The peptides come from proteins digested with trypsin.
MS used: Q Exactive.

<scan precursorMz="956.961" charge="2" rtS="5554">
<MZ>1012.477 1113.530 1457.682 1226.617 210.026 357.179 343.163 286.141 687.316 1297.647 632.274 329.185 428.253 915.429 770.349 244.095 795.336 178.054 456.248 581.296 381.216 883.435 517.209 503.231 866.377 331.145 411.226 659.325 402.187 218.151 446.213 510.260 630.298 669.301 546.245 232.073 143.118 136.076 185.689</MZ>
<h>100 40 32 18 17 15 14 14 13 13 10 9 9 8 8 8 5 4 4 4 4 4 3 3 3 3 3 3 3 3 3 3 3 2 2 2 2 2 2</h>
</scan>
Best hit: IGDAVC(+57.02)ALTPGGGYAEYAK
How sure: almost certain
Modified residues: carbamidomethylation on C6 | Molecular formula: C84H129N21O28S | Monoisotopic mass: 1911.9037 Da | Share of listed intensity explained: 83% | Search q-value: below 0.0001
Fragment matches:
1012.477 → y10
1113.530 → y11
1457.682 → y14
1226.617 → y12
357.179 → b4
343.163 → internal GDAV
286.141 → b3
687.316 → b7
1297.647 → y13
329.185 → a4
428.253 → a5
915.429 → y9
244.095 → internal GDA
456.248 → b5
581.296 → y5
381.216 → y3
883.435 → b9-H2O
503.231 → internal PGGGYA
331.145 → internal AVC(+57.02)
659.325 → a7
218.151 → y2
510.260 → y4
669.301 → b7-H2O
143.118 → a2
136.076 → Y immonium